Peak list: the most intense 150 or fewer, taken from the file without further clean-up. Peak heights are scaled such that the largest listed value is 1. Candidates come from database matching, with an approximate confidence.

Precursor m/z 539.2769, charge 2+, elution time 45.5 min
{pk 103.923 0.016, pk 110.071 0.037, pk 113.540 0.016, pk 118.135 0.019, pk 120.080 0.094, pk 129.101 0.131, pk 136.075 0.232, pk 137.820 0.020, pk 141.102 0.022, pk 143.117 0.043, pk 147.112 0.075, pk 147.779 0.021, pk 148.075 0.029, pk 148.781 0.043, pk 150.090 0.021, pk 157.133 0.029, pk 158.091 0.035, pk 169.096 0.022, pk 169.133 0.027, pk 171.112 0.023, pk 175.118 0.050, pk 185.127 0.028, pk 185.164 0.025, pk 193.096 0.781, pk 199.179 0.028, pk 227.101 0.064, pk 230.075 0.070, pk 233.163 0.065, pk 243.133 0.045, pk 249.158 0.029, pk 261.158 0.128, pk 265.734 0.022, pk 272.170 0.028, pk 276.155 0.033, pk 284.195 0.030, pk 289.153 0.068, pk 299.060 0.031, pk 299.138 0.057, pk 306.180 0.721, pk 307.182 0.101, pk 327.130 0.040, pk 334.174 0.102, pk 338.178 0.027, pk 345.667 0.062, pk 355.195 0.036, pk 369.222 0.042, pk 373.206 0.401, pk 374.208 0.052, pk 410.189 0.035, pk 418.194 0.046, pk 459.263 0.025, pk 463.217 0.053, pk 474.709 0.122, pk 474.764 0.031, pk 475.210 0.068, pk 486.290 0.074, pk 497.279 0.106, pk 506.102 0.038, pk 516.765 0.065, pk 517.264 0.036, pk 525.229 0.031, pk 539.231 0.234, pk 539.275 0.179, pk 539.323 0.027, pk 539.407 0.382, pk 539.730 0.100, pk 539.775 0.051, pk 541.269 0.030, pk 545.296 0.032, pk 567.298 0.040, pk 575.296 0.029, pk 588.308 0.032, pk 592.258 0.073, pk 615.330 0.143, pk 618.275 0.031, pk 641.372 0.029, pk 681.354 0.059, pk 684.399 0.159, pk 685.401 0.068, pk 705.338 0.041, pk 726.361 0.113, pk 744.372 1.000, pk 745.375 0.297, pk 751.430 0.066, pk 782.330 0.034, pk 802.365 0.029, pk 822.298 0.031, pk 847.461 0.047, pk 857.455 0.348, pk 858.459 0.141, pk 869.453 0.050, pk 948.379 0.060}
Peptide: (cam)-YLEELPEK
Confidence: 85%
Other contenders: -
Modified residues: carbamidomethylation on the N-terminus; Chemical formula: C49H76N10O17; Calculated mass: 1076.5390 Da; Precursor mass error: +0.2 ppm; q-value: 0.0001; Measured neutral mass: 1076.539 Da; Stretches of unproven order: none
What each peak is:
129.101	y1-H2O
136.075	imm Y
147.112	y1
193.096	a1
227.101	internal PE
243.133	internal LE
276.155	y2
306.180	a2
307.182	a2 isotope
334.174	b2
355.195	y3-H2O
373.206	y3
374.208	y3 isotope
463.217	b3
486.290	y4
539.275	precursor²⁺
592.258	b4
615.330	y5
705.338	b5
726.361	y6-H2O
744.372	y6
745.375	y6 isotope
857.455	y7
858.459	y7 isotope

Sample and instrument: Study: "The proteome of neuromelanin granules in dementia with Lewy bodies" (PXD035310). The sample material stems from Homo sapiens. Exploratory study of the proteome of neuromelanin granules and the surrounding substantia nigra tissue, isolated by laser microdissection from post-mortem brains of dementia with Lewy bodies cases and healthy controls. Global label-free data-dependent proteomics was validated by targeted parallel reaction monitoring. enzyme=trypsin. Setup: Orbitrap Fusion Lumos, HCD.